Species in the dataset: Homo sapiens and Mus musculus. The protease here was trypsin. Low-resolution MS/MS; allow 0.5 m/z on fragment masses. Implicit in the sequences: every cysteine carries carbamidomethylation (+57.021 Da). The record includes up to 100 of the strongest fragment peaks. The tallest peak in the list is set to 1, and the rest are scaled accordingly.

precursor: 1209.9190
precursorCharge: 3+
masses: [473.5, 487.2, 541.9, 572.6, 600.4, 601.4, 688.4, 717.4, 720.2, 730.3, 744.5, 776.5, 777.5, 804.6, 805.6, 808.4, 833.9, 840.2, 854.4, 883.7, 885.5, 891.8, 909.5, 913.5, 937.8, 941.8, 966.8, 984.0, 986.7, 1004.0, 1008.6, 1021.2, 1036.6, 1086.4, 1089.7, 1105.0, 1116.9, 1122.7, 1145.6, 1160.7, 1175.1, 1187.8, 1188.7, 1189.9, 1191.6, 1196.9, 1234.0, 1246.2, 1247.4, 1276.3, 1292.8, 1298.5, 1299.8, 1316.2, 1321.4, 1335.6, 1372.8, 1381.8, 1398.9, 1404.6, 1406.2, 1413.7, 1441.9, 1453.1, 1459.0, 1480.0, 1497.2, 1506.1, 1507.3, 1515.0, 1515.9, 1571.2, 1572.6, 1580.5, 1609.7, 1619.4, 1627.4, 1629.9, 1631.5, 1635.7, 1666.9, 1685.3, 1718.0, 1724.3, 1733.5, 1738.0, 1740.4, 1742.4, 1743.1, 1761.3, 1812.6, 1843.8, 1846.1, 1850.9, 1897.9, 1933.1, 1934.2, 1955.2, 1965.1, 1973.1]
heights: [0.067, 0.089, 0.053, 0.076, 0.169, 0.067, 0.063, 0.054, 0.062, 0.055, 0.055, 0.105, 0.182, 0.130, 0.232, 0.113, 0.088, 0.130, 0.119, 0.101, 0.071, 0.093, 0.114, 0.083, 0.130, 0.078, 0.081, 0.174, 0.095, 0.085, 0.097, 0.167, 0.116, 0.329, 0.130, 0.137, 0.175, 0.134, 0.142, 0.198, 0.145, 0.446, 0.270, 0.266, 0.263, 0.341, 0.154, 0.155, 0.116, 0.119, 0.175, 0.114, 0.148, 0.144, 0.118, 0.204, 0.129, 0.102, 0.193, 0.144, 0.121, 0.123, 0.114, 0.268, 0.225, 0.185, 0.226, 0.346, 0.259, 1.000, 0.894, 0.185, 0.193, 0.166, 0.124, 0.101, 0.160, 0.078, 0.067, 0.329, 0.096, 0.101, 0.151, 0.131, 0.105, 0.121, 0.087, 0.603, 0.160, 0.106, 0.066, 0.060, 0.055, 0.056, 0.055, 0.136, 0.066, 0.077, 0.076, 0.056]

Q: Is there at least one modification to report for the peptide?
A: No.

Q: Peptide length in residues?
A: Length: 33 residues.

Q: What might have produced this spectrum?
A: FLLLLPGLETVEMMEESSGPYSDGTENSQLNVK
Assignment confidence: confident
Next best: none in contention

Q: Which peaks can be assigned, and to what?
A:
m/z 473.5: y4
m/z 487.2: b4
m/z 600.4: b5
m/z 688.4: y6
m/z 776.5: y14(2+)
m/z 913.5: y8-H2O
m/z 1021.2: y19(2+)
m/z 1086.4: y20(2+)
m/z 1089.7: y10
m/z 1196.9: b11
m/z 1298.5: b24(2+)
m/z 1404.6: b26-H2O(2+)
m/z 1413.7: b26(2+)
m/z 1515.0: y28(2+)
m/z 1571.2: y29(2+)
m/z 1846.1: b16
m/z 1933.1: b17
m/z 1934.2: b17+i

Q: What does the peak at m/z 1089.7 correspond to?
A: The signal at m/z 1089.7 corresponds to y10, namely the last 10 residues (GTENSQLNVK), charge 1+.

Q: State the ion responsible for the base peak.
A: That's y28(2+) at m/z 1515.0, in other words the last 28 residues (PGLETVEMMEESSGPYSDGTENSQLNVK), charge 2+.

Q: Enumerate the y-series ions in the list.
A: y4, y6, y10, y14, y19, y20, y28 and y29.